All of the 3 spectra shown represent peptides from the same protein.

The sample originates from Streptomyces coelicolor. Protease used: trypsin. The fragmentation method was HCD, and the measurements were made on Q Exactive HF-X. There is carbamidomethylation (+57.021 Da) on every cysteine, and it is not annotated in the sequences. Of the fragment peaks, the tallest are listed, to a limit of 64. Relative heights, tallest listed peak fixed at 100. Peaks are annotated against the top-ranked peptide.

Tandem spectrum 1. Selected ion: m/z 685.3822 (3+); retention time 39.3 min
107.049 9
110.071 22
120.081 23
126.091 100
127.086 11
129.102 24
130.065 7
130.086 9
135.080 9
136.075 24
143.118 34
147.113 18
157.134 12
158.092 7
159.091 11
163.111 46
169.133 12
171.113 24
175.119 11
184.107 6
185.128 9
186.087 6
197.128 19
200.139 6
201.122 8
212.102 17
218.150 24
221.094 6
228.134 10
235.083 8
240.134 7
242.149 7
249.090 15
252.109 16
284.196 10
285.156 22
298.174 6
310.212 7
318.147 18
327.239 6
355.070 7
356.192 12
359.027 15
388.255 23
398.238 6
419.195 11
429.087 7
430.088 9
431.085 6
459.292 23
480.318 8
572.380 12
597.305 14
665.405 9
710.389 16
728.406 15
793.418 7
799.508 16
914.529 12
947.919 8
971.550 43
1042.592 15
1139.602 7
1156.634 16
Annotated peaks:
mz,ion
147.11,y1 +K
218.15,y2 +A
388.26,y4 +GI
459.29,y5 +A
572.38,y6 +L
799.51,y8 +LN
914.53,y9 +D
971.55,y10 +G
1042.59,y11 +A
1156.63,y12 +N
171.11,b2 +GL
318.15,b3 +M[Oxidation]
419.20,b4 +T
728.41,b7 +PVI
129.10,y1-H2O
130.09,y1-NH3
200.14,y2-H2O
201.12,y2-NH3
1139.60,y12-NH3
597.31,b6-H2O
710.39,b7-H2O
143.12,a2
242.15,int LAG
298.17,int TPV
310.21,int PVI
356.19,int K[Acetyl]NA
398.24,int IK[Acetyl]N
480.32,int PVIK[Acetyl]
126.09,immonium K(ac)-NH3
Top candidate: GLM[Oxidation]TPVIK[Acetyl]NAGDLNLAGIAK 99%

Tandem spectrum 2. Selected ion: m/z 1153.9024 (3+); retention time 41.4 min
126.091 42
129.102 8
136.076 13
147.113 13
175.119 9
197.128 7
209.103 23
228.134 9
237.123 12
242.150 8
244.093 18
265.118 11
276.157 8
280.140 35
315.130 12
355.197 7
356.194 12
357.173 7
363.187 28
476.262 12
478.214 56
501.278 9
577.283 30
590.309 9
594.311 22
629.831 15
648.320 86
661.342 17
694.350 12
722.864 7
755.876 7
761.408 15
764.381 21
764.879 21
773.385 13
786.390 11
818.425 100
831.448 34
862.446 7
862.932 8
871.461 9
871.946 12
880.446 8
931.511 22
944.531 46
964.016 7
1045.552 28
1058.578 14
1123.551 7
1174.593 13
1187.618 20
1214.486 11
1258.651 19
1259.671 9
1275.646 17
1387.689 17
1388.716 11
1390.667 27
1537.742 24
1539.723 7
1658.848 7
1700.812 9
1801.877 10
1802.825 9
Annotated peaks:
mz,ion
147.11,y1 +K
276.16,y2 +E
363.19,y3 +S
478.21,y4 +D
577.28,y5 +V
648.32,y6 +A
761.41,y7 +I
818.43,y8 +G
931.51,y9 +I
1045.55,y10 +N
1174.59,y11 +E
1275.65,y12 +T
1390.67,y13 +D
1537.74,y14 +F
1700.81,y15 +Y
209.10,b2 +AH
280.14,b3 +A
476.26,b5 +PV
590.31,b6 +N
661.34,b7 +A
831.45,b8 +K[Acetyl]
944.53,b9 +I
1058.58,b10 +N
1187.62,b11 +E
594.31,b11^2+
1258.65,b12 +A
629.83,b12^2+
1387.69,b13 +E
694.35,b13^2+
722.86,b14^2+ +G
773.39,b15^2+ +T
1658.85,b16 +I
880.45,b17^2+ +T
129.10,y1-H2O
764.38,b15-H2O^2+
764.88,b15-NH3^2+
871.95,b17-NH3^2+
197.13,int PV
228.13,int IN
237.12,int TY-CO
242.15,int AK[Acetyl]
244.09,int NE
265.12,int TY
315.13,int NEA
356.19,int NAK[Acetyl]
126.09,immonium K(ac)-NH3
136.08,immonium Y
Top candidate: AHAPVNAK[Acetyl]INEAEGTITYFDTENIGIAVDSEK 99%

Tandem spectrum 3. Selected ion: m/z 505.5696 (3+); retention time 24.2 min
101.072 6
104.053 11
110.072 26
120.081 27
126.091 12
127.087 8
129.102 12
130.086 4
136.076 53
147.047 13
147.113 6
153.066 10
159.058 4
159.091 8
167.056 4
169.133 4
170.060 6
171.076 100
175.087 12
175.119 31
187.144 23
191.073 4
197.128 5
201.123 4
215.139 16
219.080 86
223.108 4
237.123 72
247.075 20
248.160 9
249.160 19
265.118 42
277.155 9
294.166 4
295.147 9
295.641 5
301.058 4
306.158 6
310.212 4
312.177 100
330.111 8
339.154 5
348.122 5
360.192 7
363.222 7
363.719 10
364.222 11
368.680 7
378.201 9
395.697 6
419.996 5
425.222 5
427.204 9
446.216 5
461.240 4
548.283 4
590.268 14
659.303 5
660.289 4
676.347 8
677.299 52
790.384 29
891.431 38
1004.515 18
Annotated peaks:
mz,ion
175.12,y1 +R
312.18,y2 +H
427.20,y3 +D
590.27,y4 +Y
295.64,y4^2+
677.30,y5 +S
339.15,y5^2+
790.38,y6 +L
395.70,y6^2+
891.43,y7 +T
446.22,y7^2+
1004.52,y8 +L
247.08,b2 +DM
348.12,b3 +T
294.17,y2-H2O
330.11,b3-H2O
219.08,a2
187.14,int LT-CO
197.13,int LT-H2O
201.12,int LS
215.14,int LT
237.12,int TY-CO
249.16,int YL-CO
265.12,int TY
277.16,int YL
360.19,int TYL-H2O
378.20,int TYL
104.05,immonium M
110.07,immonium H
136.08,immonium Y
Top candidate: DMTYLTLSYDHR 99%

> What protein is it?
Dihydrolipoamide acetyltransferase component of pyruvate dehydrogenase complex (sucB, Q9S2Q5).

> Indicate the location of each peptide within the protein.
AHAPVNAKINEAEGTITYFDTENIGIAVDSEK (426-457), GLMTPVIKNAGDLNLAGIAK (458-477), DMTYLTLSYDHR (550-561).

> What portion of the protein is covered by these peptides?
Together they cover 64 out of 590 residues (11%).